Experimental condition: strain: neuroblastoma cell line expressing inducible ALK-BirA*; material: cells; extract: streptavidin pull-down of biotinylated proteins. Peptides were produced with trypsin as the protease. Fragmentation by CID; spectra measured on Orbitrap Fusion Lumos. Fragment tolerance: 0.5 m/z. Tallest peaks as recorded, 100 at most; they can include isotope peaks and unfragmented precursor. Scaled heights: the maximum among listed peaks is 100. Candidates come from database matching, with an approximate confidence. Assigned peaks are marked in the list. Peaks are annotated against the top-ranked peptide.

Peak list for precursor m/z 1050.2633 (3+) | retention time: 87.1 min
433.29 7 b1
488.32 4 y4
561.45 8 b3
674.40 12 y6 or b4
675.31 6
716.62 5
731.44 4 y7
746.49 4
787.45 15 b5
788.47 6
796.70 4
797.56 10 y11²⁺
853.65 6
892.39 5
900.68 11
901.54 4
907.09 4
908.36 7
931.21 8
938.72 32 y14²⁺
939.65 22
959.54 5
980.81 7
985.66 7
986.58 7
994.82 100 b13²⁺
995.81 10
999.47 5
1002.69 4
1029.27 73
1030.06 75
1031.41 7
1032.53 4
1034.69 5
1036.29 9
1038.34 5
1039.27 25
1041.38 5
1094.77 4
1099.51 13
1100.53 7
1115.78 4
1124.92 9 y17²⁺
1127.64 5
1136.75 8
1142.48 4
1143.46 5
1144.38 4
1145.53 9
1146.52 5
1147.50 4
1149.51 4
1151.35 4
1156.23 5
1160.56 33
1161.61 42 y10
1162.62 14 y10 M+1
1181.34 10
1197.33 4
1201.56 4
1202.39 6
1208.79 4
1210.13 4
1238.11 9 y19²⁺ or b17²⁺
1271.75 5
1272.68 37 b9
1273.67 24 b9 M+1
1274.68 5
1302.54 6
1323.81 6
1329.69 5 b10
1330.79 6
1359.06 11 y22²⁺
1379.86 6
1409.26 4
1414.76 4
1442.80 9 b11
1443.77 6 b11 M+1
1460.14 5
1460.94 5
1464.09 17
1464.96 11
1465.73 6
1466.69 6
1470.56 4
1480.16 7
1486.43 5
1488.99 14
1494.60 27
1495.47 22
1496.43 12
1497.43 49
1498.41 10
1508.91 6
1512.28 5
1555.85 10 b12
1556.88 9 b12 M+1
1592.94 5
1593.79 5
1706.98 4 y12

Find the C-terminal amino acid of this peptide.
Arginine, written R.

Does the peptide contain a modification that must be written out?
Yes, this peptide has a TMTpro tag on the N-terminus, a TMTpro tag on K13 and oxidation on M16.

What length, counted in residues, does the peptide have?
The peptide is 23 residues long.

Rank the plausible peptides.
#1 [+304.2071]-QGALLLEQDGIIK[+304.2071]PWM[+15.9949]GGEISLR (0.99)

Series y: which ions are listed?
y4, y7, y10, y11, y12, y14, y17 and y22.

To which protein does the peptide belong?
Bifunctional ligase/repressor BirA (birA, P06709, Escherichia coli), residues 295 to 317.

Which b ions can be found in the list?
b1, b3, b5, b9, b10, b11, b12 and b13.

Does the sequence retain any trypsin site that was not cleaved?
No.